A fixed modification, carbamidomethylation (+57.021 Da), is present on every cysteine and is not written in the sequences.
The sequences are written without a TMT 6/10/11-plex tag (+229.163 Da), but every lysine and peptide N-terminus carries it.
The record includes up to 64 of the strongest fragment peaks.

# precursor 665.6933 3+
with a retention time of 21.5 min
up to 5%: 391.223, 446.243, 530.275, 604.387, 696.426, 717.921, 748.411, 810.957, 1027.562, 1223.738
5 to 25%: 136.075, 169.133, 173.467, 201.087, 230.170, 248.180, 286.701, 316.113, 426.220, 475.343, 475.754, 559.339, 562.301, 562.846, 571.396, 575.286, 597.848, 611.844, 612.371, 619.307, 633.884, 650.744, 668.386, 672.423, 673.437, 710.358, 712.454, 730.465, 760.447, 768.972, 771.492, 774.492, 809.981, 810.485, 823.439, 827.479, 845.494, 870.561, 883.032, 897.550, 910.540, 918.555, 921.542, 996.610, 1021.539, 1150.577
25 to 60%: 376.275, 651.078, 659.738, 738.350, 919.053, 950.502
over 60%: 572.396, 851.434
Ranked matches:
1. TDEYLVAEDGTPVK | 0.99
Chemical formula: C83[13C]8H145N17[15N]2O30; Calculated monoisotopic mass: 1994.0614 Da; Bonds covered: 12 of 13; Protein match: Diphosphomevalonate decarboxylase (CTHT_0020910, G0S3G3); Location: 380-393; Organism: Chaetomium thermophilum; Precursor neutral mass: 1994.058 Da; Order taken from the database: T1-D2
Identified fragments: 376.275: y1; 475.343: y2; 572.396: y3; 286.701: y3^2; 673.437: y4; 730.465: y5; 845.494: y6; 446.243: b2; 575.286: b3; 738.350: b4; 851.434: b5; 950.502: b6; 1021.539: b7; 1150.577: b8; 712.454: y5-H2O; 827.479: y6-H2O; 1027.562: y8-H2O; 710.358: a4; 823.439: a5; 201.087: AE internal; 316.113: AED internal; 136.075: imm Y; 230.170: tag ion

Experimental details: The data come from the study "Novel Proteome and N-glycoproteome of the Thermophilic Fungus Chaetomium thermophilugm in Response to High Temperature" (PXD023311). Material from Thermochaetoides thermophila was analysed. The protease here was trypsin. Fragmentation was carried out by HCD, with Q Exactive Plus as the instrument.